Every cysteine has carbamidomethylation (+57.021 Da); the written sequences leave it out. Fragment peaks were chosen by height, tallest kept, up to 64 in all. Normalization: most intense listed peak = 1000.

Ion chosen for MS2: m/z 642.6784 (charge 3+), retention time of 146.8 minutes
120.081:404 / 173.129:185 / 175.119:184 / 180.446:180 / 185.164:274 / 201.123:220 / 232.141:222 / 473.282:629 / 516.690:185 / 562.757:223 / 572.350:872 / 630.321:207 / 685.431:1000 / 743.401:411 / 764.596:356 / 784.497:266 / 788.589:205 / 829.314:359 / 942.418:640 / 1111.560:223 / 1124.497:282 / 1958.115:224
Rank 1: HENFWDLVTVLVLQGR
Reliability: 99%
Modifications: none; Chemical formula: C89H136N24O24; Theoretical neutral mass: 1925.0159 Da; Error: -1.3 ppm; Matched intensity: 71%; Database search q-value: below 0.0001; Source protein: Nuclear pore complex protein Nup85 (Nup85, Q8R480); Residues: 193-208; Neutral mass: 1925.013 Da; Stretches of unproven order: H1-D6, V8-T9, L13-Q14
Peak annotations: 120.08 is imm. F; 173.13 is internal VT-28; 175.12 is y1; 201.12 is internal VT; 232.14 is y2; 473.28 is y4; 562.76 is b9-18^2+; 572.35 is y5; 685.43 is y6; 784.50 is y7; 829.31 is b6; 942.42 is b7; 1124.50 is b9-18

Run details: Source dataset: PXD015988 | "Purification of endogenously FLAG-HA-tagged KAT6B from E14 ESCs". Species sampled: Mus musculus. Sample conditions: strain: E14 embryonic stem cells; material: nuclear extract; genotype: endogenous N-terminal FLAG-HA-tagged Kat6b; treatment: FLAG affinity purification, bait KAT6B; extract: anti-FLAG pull-down eluate, in-gel trypsin digest. enzyme=trypsin. Instrument: Orbitrap Fusion Lumos, HCD.